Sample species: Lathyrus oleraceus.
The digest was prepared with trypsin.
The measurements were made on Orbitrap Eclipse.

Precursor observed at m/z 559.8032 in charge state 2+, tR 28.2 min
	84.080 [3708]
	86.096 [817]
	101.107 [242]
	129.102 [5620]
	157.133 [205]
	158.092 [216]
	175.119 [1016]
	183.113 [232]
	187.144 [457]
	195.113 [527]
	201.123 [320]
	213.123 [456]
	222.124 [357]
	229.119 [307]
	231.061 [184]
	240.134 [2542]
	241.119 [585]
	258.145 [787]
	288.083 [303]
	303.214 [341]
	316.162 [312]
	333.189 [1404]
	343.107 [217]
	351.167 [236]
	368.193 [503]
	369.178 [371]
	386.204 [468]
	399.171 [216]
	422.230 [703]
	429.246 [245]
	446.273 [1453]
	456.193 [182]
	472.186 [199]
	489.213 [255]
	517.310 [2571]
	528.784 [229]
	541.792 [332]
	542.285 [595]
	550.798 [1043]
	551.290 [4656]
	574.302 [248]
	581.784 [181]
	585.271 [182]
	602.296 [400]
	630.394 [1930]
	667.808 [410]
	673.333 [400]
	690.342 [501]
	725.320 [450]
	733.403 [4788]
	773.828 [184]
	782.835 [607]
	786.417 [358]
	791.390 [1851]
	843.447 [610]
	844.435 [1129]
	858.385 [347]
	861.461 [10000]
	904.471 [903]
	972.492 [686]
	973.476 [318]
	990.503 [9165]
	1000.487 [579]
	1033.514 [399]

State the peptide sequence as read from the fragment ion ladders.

A precursor at m/z 559.8032 with charge 2+ means a neutral mass of 1117.592 Da.

y ladder, read from the C-terminal end, beginning with water plus a proton (19.018):
y1 175.119: +156.101 = R
y3 333.189: +158.070 = a gap (could be A + S, or G + T, in either order)
y4 446.273: +113.084 = L/I
y5 517.310: +71.037 = A
y6 630.394: +113.084 = L/I
y7 733.403: +103.009 = C
y8 861.461: +128.058 = Q
y9 990.503: +129.042 = E
MH+ - last y ion: 128.10 = K

b series read N-terminus first; origin at a proton (1.007):
b2 258.145: +257.138 = a gap (could be E + K, or R + T, in either order)
b3 386.204: +128.059 = Q
b4 489.213: +103.009 = C
b5 602.296: +113.083 = L/I
b6 673.333: +71.037 = A
b7 786.417: +113.084 = L/I
b8 843.447: +57.030 = G
From the final b ion to the full peptide (MH+, water subtracted): 257.14 = a gap (could be E + K, or R + T, in either order)

From b 843.447, y 175.119 and the neutral mass: 101.04 = T

The matching peptide is KEQCLALGTR; 1117.591 Da is its calculated mass. The mass differences alone cannot distinguish L from I.

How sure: confident, 99%
Ion assignments:
- Imm-K-NH3, 84.08
- Imm-L/I, 86.10
- a(1), 101.11
- y(1)-NH3, 158.09
- y(1), 175.12
- b(2)-H2O, 240.13
- b(2)-NH3, 241.12
- b(2), 258.15
- y(3)-NH3, 316.16
- y(3), 333.19
- b(3)-H2O, 368.19
- b(3)-NH3, 369.18
- b(3), 386.20
- y(4)-NH3, 429.25
- y(4), 446.27
- b(4)-NH3, 472.19
- b(4), 489.21
- y(5), 517.31
- precursor-H2O^2+, 550.80
- precursor-NH3^2+, 551.29
- a(5), 574.30
- b(5)-NH3, 585.27
- b(5), 602.30
- y(6), 630.39
- b(6), 673.33
- y(7), 733.40
- b(7), 786.42
- b(8), 843.45
- y(8)-NH3, 844.44
- y(8), 861.46
- y(9)-H2O, 972.49
- y(9)-NH3, 973.48
- y(9), 990.50